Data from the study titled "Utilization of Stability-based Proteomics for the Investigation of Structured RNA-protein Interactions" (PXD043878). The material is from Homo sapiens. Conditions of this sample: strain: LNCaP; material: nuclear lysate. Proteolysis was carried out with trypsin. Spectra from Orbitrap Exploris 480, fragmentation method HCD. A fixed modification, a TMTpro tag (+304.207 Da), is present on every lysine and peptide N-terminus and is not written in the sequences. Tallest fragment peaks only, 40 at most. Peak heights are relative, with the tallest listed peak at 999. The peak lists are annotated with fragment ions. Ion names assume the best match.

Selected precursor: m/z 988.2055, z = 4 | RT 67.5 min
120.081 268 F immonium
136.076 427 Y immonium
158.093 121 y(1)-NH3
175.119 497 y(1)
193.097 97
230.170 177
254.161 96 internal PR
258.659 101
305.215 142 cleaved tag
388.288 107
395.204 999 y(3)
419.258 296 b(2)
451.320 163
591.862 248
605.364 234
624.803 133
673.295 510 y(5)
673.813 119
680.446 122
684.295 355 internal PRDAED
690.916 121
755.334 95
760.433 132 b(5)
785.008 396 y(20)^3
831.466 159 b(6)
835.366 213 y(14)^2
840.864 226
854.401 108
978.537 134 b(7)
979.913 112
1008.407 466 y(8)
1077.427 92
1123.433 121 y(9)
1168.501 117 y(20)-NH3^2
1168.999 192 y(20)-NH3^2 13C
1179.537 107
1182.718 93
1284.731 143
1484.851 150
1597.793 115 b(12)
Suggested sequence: GGPPFAFVEFEDPRDAEDAVYGRDGYDYDGYR
Match probability: 90%
Alternatives: none
Modified residues: only the fixed ones; Elemental formula: C172[13C]7H246N42[15N]2O58; Theoretical neutral mass: 3948.7828 Da; Precursor mass error: +2.5 ppm; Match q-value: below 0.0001; Measured neutral mass: 3948.793 Da; Residues the ladder does not order: G1-G2, P3-F5, V8-D12, P13-D18, A19-R23, G25-D27, Y28-D29, G30-Y31